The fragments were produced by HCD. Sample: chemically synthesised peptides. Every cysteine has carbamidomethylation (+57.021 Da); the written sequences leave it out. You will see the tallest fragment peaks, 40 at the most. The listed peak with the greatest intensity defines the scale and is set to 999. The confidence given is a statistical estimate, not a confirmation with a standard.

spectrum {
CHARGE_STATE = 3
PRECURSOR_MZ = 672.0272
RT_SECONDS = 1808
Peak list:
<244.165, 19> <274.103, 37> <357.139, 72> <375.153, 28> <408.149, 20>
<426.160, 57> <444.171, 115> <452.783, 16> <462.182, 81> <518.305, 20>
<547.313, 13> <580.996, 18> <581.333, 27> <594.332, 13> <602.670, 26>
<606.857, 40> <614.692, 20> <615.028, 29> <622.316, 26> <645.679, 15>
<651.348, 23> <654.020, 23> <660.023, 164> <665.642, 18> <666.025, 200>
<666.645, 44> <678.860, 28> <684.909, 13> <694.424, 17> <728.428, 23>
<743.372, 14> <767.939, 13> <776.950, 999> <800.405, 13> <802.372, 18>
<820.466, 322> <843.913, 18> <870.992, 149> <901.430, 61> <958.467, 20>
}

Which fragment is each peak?
244.165 [y2] | 694.424 [y6] | 452.783 [y8²⁺] | 606.857 [y12²⁺] | 684.909 [y13²⁺] | 728.428 [y14²⁺] | 776.950 [y15²⁺] | 820.466 [y16²⁺] | 870.992 [y17²⁺] | 580.996 [y17³⁺] | 274.103 [b3] | 375.153 [b4] | 462.182 [b5] | 802.372 [b8] | 767.939 [y15-H2O²⁺] | 357.139 [b4-H2O] | 444.171 [b5-H2O] | 666.025 [precursor-H2O³⁺] | 581.333 [y17³⁺ 13C]

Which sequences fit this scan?
GDTTSPSRPPGGPIITVHPK (confident, 99%)